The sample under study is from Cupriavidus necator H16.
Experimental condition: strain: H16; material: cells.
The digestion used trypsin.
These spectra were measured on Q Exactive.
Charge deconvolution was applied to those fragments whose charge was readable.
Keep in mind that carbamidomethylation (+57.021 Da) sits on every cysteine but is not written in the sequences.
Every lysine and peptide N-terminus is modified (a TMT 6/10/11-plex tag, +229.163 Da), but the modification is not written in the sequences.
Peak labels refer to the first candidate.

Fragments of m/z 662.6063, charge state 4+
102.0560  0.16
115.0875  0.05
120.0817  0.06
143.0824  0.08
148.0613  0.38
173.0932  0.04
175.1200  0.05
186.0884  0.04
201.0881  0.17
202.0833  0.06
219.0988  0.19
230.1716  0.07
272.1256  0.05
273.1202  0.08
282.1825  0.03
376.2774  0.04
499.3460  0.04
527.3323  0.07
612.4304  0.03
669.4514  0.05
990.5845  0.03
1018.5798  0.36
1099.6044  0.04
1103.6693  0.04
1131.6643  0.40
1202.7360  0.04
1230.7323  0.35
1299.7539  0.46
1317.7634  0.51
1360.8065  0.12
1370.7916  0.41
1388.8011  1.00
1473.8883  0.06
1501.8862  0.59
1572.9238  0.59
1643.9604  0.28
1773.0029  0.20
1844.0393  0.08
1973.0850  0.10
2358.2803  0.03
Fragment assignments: 148.0613 [y1+ +E] | 219.0988 [y2+ +A] | 1018.5798 [b5+] | 1131.6643 [b6+ +L] | 1230.7323 [b7+ +V] | 1317.7634 [b8+ +S] | 1388.8011 [b9+ +A] | 1501.8862 [b10+ +I] | 1572.9238 [b11+ +A] | 1643.9604 [b12+ +A] | 1773.0029 [b13+ +E] | 1844.0393 [b14+ +A] | 1973.0850 [b15+ +E] | 2358.2803 [b19+] | 201.0881 [y2-H2O+] | 272.1256 [y3-H2O+] | 1299.7539 [b8-H2O+] | 1370.7916 [b9-H2O+] | 990.5845 [a5+] | 1103.6693 [a6+] | 1202.7360 [a7+] | 1360.8065 [a9+] | 1473.8883 [a10+] | 115.0875 [int AA-CO] | 143.0824 [int AA] | 186.0884 [int NA] | 202.0833 [int SN] | 273.1202 [int SNA] | 102.0560 [imm. E] | 230.1716 [tag ion]
Shortlist:
#1 MNKGELVSAIAAEAELSNAAAE | high, 99%
Theoretical neutral mass: 2646.3940 Da
Error: +0.8 ppm
Backbone bonds with an ion: 14 of 21
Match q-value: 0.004
Species: Cupriavidus necator
Measured neutral mass: 2646.396 Da
Specificity: one end was not made by the enzyme
Residues the ladder does not order: M1-E5, L16-A19